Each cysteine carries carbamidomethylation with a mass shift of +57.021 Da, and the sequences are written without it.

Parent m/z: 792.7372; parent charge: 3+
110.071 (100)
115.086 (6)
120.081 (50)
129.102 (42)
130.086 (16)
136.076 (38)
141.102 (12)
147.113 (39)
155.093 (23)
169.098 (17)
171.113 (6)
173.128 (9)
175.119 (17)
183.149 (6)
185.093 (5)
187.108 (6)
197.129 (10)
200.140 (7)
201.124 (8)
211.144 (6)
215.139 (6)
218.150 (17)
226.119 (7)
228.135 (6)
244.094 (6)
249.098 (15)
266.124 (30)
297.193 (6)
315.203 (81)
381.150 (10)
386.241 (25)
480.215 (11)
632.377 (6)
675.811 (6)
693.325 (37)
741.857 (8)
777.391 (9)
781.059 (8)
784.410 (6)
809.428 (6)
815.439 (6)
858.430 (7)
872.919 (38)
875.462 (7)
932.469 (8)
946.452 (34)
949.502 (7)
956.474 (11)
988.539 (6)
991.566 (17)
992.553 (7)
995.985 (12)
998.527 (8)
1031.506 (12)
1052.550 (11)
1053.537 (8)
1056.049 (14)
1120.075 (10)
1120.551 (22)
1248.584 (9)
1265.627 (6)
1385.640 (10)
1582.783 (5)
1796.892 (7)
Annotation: 147.113 [y1]; 218.150 [y2]; 315.203 [y3]; 386.241 [y4]; 632.377 [y6]; 991.566 [y9]; 875.462 [y16++]; 998.527 [y18++]; 1056.049 [y19++]; 1120.075 [y20++]; 266.124 [b2]; 381.150 [b3]; 480.215 [b4]; 1385.640 [b12]; 693.325 [b12++]; 741.857 [b13++]; 872.919 [b15++]; 946.452 [b16++]; 995.985 [b17++]; 1031.506 [b18++]; 129.102 [y1-H2O]; 130.086 [y1-NH3]; 200.140 [y2-H2O]; 201.124 [y2-NH3]; 297.193 [y3-H2O]; 249.098 [b2-NH3]; 141.102 [int AP-CO]; 169.098 [int AP]; 171.113 [int VA]; 197.129 [int PV]; 244.094 [int QD]; 110.071 [Imm-H]; 120.081 [Imm-F]; 136.076 [Imm-Y]
Best candidate: HQDVFSSAQ(+0.98)RLDPVYFVAPAK, probability 90%
Molecular formula: C109H162N28O32; Calculated mass: 2375.1910 Da; Precursor error: -0.5 ppm; Bond coverage: 13 of 20; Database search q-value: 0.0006; Species: Homo sapiens; Measured neutral mass: 2375.190 Da; Order taken from the database: S6-D12, V14-Y15

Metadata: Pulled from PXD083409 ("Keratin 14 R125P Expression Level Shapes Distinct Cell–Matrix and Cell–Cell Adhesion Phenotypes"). The sample analysed here came from Homo sapiens. Sample details: material: integrin adhesion complexes from keratinocytes; time: 72 h culture; extract: DTBP-crosslinked integrin adhesion complex isolation, in-gel trypsin digestion. Protein digestion was performed with trypsin. Source instrument: Q Exactive HF.